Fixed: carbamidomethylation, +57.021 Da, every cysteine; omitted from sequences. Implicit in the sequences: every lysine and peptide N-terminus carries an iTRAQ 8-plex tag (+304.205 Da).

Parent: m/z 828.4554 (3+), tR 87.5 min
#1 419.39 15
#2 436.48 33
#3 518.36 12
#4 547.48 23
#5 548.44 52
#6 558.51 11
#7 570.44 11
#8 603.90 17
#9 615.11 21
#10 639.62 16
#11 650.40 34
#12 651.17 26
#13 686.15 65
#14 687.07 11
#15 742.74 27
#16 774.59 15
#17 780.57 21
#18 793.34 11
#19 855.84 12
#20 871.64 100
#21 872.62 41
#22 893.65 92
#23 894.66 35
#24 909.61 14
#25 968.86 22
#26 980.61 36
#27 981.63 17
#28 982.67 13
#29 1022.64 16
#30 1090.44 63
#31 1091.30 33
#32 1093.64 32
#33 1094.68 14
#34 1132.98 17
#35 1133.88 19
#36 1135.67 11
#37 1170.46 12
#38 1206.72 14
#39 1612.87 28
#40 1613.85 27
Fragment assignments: 419.39 b1+; 436.48 y5++; 518.36 b2+; 547.48 b7++; 548.44 y2+; 603.90 y8++ or b8++; 639.62 y9++ or b9++; 774.59 y4+; 780.57 b4+; 855.84 b13++; 871.64 y5+; 872.62 y5+ isotope; 909.61 b5+; 968.86 b15++; 980.61 b6+; 981.63 b6+ isotope; 1022.64 y6+; 1093.64 b7+; 1094.68 b7+ isotope; 1135.67 y7+; 1206.72 y8+ or b8+; 1612.87 b12+; 1613.85 b12+ isotope
Peptide: NVFDEAILAALEPPEPK, carrying a sodium ion in place of a proton (+21.982 Da) at an undetermined site (prob. 90%)
Observed mass: 2482.344 Da

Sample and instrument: Sample origin: Rattus rattus. Conditions of this sample: material: INS-1E insulinoma cells; strain: INS-1E. Digested with trypsin. The mass spectrometer used was LTQ Orbitrap Velos, with CID as the fragmentation method. Expect fragment mass errors of up to 0.5 m/z.